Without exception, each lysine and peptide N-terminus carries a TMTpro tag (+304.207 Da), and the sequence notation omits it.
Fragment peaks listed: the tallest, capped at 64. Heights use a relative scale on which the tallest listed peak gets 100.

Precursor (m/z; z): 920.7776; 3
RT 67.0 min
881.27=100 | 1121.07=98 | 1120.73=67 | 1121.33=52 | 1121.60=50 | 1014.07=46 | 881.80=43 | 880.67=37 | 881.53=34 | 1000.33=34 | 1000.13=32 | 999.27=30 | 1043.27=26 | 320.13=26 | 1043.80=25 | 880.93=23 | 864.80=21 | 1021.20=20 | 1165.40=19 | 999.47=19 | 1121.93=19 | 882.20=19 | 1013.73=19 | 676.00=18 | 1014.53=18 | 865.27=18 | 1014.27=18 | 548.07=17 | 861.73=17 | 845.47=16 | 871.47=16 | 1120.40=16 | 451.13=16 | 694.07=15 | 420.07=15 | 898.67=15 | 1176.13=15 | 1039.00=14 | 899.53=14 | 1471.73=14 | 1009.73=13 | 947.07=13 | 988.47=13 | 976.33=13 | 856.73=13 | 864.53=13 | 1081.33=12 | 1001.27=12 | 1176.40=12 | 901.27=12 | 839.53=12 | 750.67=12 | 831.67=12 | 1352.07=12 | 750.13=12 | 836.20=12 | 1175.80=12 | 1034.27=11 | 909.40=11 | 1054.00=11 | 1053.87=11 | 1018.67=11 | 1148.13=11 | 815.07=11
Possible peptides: unidentified
Observed mass: 2759.311 Da

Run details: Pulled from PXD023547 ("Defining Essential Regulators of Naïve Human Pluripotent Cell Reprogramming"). The analysed material came from Homo sapiens. Proteins were subjected to digestion with trypsin. MS/MS on Orbitrap Fusion Lumos, fragmentation by CID. Fragments were measured at unit resolution, so match them within 0.5 m/z.